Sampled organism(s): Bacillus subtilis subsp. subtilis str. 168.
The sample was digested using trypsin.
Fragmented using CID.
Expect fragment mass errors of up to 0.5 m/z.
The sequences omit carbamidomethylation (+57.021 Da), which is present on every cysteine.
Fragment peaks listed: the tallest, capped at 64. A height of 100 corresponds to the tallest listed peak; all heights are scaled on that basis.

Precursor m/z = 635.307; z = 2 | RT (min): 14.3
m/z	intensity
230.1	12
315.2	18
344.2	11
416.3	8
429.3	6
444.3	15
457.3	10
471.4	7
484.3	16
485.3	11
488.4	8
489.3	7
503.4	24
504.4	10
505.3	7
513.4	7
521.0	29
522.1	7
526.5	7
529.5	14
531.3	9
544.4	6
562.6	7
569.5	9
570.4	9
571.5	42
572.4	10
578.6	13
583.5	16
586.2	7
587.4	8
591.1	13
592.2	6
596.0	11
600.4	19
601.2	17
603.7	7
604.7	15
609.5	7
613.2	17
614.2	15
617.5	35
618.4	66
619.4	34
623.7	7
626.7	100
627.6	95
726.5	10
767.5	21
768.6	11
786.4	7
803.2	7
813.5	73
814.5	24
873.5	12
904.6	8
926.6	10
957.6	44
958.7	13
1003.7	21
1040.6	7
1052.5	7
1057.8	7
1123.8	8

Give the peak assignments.
484.3: y(4) | 613.2: y(5) +E | 726.5: y(6) +L | 813.5: y(7) +S | 926.6: y(8) +I | 1040.6: y(9) +N | 521.0: y(9)²⁺ | 578.6: y(10)²⁺ +D | 230.1: b(2) +ND | 344.2: b(3) +N | 457.3: b(4) +I | 544.4: b(5) +S | 786.4: b(7) +LE | 1052.5: b(9) +HE | 429.3: a(4) | 626.7: prec-H2O²⁺ | 814.5: y(7) iso1

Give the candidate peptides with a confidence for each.
NDNISLEHEAK (99%)

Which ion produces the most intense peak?
m/z: 626.7 | Ion: prec-H2O²⁺ | Description: the whole peptide after loss of water